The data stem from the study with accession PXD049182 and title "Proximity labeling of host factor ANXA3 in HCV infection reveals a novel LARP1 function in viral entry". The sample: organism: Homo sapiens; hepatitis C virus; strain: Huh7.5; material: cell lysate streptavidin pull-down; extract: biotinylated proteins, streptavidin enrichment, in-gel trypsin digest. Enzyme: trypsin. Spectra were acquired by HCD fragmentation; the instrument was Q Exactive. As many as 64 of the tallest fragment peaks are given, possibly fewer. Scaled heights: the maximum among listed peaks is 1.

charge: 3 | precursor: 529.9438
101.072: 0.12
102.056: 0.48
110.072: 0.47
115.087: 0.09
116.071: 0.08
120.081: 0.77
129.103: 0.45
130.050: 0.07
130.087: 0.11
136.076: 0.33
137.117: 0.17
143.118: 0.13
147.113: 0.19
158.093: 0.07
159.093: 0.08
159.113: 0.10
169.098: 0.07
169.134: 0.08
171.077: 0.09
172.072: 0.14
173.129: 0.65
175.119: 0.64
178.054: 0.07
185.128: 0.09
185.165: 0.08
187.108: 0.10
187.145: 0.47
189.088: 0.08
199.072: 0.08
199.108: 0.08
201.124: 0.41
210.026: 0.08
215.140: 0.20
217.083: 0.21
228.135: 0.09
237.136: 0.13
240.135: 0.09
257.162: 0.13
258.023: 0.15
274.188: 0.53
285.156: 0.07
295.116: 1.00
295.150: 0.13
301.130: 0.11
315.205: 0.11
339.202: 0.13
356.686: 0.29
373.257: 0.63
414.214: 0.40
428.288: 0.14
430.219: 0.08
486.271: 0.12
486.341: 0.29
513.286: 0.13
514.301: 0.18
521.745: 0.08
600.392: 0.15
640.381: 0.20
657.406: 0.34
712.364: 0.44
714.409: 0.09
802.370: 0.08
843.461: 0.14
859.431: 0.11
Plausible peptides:
- LYHVSDSEGNLVVR [99%]
Modifications: none
Chemical formula: C69H110N20O23
Mass error: +2.7 ppm
Residues whose order the peaks leave open: L1-H3, S5-S7, G9-N10
What each peak is: 102.056 immonium E, 110.072 immonium H, 136.076 immonium Y, 158.093 y1-NH3, 175.119 y1, 257.162 y2-NH3, 274.188 y2, 285.156 int(GNL), 373.257 y3, 414.214 b3, 486.341 y4, 513.286 b4, 640.381 y6-NH3, 657.406 y6, 802.370 b7